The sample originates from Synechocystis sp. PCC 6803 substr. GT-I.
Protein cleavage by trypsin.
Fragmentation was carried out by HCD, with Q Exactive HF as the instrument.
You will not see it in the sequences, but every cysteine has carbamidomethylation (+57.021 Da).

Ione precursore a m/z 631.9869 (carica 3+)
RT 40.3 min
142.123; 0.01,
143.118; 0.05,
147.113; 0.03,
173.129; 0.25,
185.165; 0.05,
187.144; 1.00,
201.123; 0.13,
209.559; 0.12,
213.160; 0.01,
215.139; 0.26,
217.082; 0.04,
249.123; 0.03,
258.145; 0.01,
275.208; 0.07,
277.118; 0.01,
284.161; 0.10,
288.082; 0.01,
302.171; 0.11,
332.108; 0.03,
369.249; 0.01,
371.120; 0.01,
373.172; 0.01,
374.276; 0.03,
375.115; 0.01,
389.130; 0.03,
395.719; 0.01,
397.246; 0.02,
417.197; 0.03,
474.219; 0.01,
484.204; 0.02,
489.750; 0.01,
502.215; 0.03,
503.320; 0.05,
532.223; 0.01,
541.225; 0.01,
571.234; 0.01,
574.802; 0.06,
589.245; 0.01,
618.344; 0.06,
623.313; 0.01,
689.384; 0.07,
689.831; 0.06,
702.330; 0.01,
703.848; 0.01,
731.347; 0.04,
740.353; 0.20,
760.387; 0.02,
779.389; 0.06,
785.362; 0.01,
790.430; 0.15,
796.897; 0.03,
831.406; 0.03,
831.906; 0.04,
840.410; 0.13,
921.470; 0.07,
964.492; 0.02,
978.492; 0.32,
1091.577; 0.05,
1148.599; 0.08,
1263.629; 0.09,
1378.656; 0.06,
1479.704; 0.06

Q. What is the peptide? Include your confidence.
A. TLSITDN[Deamidated]GIGMTADEVKK
How sure: almost certain

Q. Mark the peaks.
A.
147.113 → y1
173.129 → int(LS-CO)
187.144 → a2
201.123 → int(LS)
215.139 → b2
217.082 → int(TD)
275.208 → y2
284.161 → b3-H2O
288.082 → int(DN[Deamidated]G)
302.171 → b3
332.108 → int(TDN[Deamidated])
374.276 → y3
389.130 → int(TDN[Deamidated]G)
395.719 → y7++
397.246 → b4-H2O
417.197 → int(SITD)
489.750 → y9++
503.320 → y4
574.802 → y11++
618.344 → y5
623.313 → y12-H2O++
689.384 → y6
689.831 → y13++
731.347 → y14-H2O++
740.353 → y14++
785.362 → b8-H2O
790.430 → y7
796.897 → y15++
831.406 → y16-H2O++
831.906 → y16-NH3++
840.410 → y16++
921.470 → y8
978.492 → y9
1091.577 → y10
1148.599 → y11
1263.629 → y12
1378.656 → y13
1479.704 → y14

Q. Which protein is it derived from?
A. Heat shock protein (htpG, P74702), residues 74 to 91.

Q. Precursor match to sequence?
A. Error -0.7 ppm vs. calculated m/z 631.9873.

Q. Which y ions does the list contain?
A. y1, y2, y3, y4, y5, y6, y7, y8, y9, y10, y11, y12, y13, y14, y15 and y16.

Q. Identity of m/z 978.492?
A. m/z 978.492, ion y9, the last 9 residues (GMTADEVKK), charge 1+.